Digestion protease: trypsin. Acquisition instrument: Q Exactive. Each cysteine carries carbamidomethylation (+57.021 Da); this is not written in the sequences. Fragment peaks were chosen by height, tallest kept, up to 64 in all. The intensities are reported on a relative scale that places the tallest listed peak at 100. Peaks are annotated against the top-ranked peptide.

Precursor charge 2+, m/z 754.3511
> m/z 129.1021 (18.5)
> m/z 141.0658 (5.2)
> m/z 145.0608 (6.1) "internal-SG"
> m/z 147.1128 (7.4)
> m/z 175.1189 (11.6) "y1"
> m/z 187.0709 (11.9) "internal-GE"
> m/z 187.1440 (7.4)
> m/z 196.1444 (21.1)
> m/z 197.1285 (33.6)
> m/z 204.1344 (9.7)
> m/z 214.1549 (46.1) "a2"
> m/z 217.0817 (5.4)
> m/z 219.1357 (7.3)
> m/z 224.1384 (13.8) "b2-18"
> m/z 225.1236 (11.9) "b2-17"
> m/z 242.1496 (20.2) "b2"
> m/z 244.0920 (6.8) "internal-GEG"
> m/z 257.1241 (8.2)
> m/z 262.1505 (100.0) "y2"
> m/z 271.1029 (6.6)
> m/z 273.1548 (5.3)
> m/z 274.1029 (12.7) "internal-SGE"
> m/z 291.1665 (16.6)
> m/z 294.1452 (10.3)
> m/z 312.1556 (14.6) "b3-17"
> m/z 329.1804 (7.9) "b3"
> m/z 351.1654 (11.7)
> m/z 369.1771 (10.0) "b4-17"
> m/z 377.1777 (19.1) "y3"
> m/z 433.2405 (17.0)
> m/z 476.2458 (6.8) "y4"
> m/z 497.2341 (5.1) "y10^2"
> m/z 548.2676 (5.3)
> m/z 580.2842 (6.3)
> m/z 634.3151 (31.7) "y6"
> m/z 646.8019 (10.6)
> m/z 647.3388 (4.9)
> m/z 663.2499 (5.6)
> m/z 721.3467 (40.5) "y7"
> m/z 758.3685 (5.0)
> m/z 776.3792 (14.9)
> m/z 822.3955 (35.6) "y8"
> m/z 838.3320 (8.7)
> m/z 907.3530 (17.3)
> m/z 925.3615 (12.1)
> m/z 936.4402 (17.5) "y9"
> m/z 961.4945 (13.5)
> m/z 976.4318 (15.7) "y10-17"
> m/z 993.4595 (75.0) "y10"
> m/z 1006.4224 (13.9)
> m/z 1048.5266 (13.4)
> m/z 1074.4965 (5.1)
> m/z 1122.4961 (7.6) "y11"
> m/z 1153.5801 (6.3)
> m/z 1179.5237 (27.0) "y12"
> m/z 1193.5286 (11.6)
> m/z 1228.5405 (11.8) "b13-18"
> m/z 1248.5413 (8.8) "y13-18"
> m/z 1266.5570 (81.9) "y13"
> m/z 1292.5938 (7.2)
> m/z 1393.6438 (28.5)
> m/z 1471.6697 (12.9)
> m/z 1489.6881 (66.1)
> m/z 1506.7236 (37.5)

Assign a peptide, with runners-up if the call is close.
1. QLSGEGNTSGTVDSR | 99%

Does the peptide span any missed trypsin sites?
None were missed.

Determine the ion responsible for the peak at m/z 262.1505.
Assignment for m/z 262.1505: y2, i.e. the last 2 residues (SR), charge 1+.

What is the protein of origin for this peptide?
Tubulin gamma chain (LOC112274732, A0A2K1IM18, Physcomitrium patens), residues 457 to 471.

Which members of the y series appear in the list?
y1, y2, y3, y4, y6, y7, y8, y9, y10, y11, y12 and y13.